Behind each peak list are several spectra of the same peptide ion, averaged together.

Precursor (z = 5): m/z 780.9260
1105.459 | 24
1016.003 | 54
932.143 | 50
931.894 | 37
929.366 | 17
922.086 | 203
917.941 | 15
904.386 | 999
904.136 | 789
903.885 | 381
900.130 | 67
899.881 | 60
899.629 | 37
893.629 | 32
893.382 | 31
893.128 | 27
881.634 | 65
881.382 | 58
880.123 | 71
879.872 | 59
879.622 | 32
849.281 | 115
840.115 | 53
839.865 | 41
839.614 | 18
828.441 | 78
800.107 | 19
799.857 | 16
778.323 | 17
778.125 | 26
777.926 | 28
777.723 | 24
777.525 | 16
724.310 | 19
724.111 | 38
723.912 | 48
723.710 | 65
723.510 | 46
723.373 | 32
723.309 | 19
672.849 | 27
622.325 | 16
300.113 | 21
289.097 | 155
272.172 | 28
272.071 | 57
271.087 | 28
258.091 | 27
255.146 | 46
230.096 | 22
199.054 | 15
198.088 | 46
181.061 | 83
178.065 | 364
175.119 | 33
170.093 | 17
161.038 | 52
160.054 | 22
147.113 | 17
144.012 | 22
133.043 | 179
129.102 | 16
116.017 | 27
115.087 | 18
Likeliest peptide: C(cam)QPC(cam)C(cam)C(cam)RDPC(cam)C(cam)C(cam)RPVTC(cam)QTTVC(cam)RPVTC(cam)VPR (prob. 90%)
Modified residues: carbamidomethylation on C1, carbamidomethylation on C4, carbamidomethylation on C5, carbamidomethylation on C6, carbamidomethylation on C10, carbamidomethylation on C11, carbamidomethylation on C12, carbamidomethylation on C17, carbamidomethylation on C22 and carbamidomethylation on C27 | Formula: C149H250N54O49S10 | Calculated monoisotopic mass: 3899.5938 Da | Share of listed intensity explained: 26% | Backbone bonds with an ion: 10 of 29 | Stretches of unproven order: C1-Q2, P3-D8, P9-R13, P14-V15, T16-Q18, V21-R23, P24-V28
Peak annotations: 133.043 = a1, 175.119 = y1, 255.146 = y2-NH3, 271.087 = b2-H2O, 272.071 = b2-NH3, 272.172 = y2, 289.097 = b2, 622.325 = y10++, 672.849 = y11++, 723.309 = y28^5, 723.373 = y12++, 723.510 = y28^5 M+1, 723.710 = y28^5 M+2, 723.912 = y28^5 M+3, 777.525 = precursor-NH3^5, 777.723 = precursor-NH3^5 M+1, 777.926 = precursor-NH3^5 M+2, 778.125 = precursor-NH3^5 M+3, 828.441 = y7, 849.281 = int. PC(cam)C(cam)C(cam)RD, 917.941 = y15++, 922.086 = y22+++, 1016.003 = y17++

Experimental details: The biological source of the sample is Homo sapiens. Fragmentation method: HCD.